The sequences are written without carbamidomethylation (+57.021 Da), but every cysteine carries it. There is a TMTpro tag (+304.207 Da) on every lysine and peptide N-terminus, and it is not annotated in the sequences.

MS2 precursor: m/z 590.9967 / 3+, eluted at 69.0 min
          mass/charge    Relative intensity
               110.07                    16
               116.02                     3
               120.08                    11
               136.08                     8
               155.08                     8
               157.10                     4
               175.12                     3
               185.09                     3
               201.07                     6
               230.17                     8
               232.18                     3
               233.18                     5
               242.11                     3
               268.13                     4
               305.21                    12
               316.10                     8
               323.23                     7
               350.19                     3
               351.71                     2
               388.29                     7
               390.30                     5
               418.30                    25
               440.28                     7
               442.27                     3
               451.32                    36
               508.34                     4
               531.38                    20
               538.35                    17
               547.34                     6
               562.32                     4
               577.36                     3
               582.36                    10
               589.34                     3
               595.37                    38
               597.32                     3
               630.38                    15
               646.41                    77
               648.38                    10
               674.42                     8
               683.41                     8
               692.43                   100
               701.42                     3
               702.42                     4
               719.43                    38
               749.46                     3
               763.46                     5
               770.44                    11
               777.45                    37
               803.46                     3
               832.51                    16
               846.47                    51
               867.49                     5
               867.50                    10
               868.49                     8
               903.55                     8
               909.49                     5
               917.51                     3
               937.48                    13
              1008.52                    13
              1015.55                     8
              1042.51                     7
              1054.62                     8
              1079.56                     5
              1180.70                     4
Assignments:
y1+: 451.32
y2+: 538.35
y3+: 595.37
y4+: 692.43
y5+: 763.46
b1+: 418.30
b2+: 531.38
b3+: 646.41
b4+: 777.45
b5+: 937.48
b6+: 1008.52
b7+: 1079.56
y3-H2O+: 577.36
y4-H2O+: 674.42
a1+: 390.30
a4+: 749.46
a5+: 909.49
int(PG): 155.08
int(PGS): 242.11
tag ion: 305.21
Hits:
* ILDMCAAPGSK 0.99
PTMs: only the fixed ones; Formula: C64[13C]14H133N15[15N]4O22S2; Calculated mass: 1769.9665 Da; Error: +1.0 ppm; Intensity explained: 55%; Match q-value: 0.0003; Source protein: tRNA (cytosine(34)-C(5))-methyltransferase (Nsun2, D4A3S8); Position in protein: 205-215; Precursor neutral mass: 1769.968 Da; Residues the ladder does not order: none
Further peaks fit a co-eluting peptide: EITALAPSTMK, charge 3, m/z 590.68; its peaks: b2+ 547.34, y2+ 582.36, b3+ 648.38, y3+ 683.41, b4+ 719.43, y4+ 770.44, b5+ 832.51, y5+ 867.49, b6+ 903.55

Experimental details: Taxonomy: Rattus norvegicus. Sample details: material: hippocampus; time: aged (70 weeks old at start); tmt mix: ethanol gavage and water gavage rats; fraction: 12. Proteins were cut into peptides with trypsin. Tandem mass spectra were obtained on Q Exactive HF.